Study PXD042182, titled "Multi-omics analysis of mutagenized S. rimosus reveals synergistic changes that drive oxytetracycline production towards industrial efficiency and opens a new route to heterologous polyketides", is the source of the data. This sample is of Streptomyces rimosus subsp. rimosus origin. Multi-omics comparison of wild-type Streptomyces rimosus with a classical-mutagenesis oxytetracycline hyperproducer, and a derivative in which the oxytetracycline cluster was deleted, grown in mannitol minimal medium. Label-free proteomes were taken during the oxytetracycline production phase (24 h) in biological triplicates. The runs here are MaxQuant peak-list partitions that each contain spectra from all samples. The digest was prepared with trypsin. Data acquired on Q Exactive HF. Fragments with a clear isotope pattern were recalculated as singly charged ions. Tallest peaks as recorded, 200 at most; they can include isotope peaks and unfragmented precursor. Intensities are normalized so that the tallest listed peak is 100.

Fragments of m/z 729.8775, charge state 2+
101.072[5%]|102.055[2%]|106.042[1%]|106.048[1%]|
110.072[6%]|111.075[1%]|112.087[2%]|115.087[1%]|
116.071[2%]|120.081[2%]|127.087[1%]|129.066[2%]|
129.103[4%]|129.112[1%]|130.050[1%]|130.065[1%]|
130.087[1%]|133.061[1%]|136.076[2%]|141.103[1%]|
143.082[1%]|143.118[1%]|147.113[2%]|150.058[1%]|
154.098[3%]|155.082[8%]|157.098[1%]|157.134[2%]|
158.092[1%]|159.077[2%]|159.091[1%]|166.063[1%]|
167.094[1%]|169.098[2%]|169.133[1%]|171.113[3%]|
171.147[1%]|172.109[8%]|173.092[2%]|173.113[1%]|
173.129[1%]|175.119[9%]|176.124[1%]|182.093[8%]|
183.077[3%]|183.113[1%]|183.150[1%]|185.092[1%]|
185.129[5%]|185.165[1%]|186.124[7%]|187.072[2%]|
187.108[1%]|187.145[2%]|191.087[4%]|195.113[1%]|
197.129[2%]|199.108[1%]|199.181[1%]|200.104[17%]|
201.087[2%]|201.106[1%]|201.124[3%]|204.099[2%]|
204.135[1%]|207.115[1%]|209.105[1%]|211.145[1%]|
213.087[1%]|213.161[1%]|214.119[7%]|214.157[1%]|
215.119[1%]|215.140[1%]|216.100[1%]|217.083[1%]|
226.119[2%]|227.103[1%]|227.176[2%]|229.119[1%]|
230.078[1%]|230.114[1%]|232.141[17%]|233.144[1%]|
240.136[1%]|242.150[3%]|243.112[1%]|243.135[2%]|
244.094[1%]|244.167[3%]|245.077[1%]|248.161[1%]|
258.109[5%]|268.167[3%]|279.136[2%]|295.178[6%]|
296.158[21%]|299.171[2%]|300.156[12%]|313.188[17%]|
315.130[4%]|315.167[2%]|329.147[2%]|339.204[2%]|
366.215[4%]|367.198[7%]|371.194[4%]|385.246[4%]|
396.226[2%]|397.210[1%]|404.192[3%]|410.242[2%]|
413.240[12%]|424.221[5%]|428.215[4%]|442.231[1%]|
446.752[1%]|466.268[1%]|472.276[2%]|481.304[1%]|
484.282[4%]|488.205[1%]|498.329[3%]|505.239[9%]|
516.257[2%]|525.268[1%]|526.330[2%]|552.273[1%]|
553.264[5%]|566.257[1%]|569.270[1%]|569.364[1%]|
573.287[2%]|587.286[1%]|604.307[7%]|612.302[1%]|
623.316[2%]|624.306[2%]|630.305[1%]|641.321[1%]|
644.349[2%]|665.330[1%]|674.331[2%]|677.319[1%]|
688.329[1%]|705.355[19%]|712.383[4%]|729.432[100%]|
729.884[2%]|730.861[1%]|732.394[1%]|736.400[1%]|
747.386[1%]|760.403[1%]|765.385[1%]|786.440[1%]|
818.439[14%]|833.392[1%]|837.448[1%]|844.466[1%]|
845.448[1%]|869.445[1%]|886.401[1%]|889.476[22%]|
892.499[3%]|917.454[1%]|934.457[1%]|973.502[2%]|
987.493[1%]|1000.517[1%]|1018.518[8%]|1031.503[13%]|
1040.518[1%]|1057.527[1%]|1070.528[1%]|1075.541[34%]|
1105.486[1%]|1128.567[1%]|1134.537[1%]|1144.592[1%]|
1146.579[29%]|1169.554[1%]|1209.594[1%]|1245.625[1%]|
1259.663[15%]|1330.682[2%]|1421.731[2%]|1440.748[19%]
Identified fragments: y11 = 1075.541; y12 = 1146.579; y9 = 889.476; b3-NH3 = 296.158; y7 = 705.355; b2 = 200.104; b3 = 313.188; y2 = 232.141; y13 = 1259.663; y8 = 818.439; y1 = 175.119; y5 = 505.239; a2 = 172.109; y10 = 1018.518; b2-H2O = 182.093; y6 = 604.307; b4-NH3 = 367.198; b3-H2O = 295.178; internal-AGE = 258.109; b5-NH3 = 424.221; internal-AL = 185.129; a1 = 101.072; b6-NH3 = 553.264; internal-LAGE = 371.194; internal-ALTV = 385.246; b4-H2O = 366.215; y4 = 404.192; b2-NH3 = 183.077; internal-TV = 201.124; internal-LAG = 242.150; b7-NH3 = 624.306; internal-EA-CO = 173.092; internal-AGEA = 329.147; precursor^2+ = 729.884; imm E = 102.055; internal-EA = 201.087; internal-GE = 187.072; internal-AG = 129.066; imm R-NH3 = 112.087; b7-H2O = 623.316; internal-TG = 159.077; internal-LT-H2O = 197.129; internal-LT-CO = 187.145; internal-AL-CO = 157.134; y10-H2O = 1000.517; internal-LT = 215.140; internal-TV-CO = 173.129; y1-NH3 = 158.092; y12-H2O = 1128.567; y11-H2O = 1057.527; b9-H2O = 837.448; b2 M+1 = 201.106; y7-NH3 = 688.329; y2 M+1 = 233.144; b8-H2O = 736.400; b7 = 641.321; internal-TV-H2O = 183.113; y6-NH3 = 587.286; y1 M+1 = 176.124; a2 M+1 = 173.113; internal-GDG = 230.078
First choice: QALAGEALTVTGDGR - 99%
PTMs: none; Precursor mass error: -4.8 ppm; Backbone bonds with an ion: 12 of 14; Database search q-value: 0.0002; Organism: Streptomyces rimosus; Residues whose order the peaks leave open: Q1-A2, G12-D13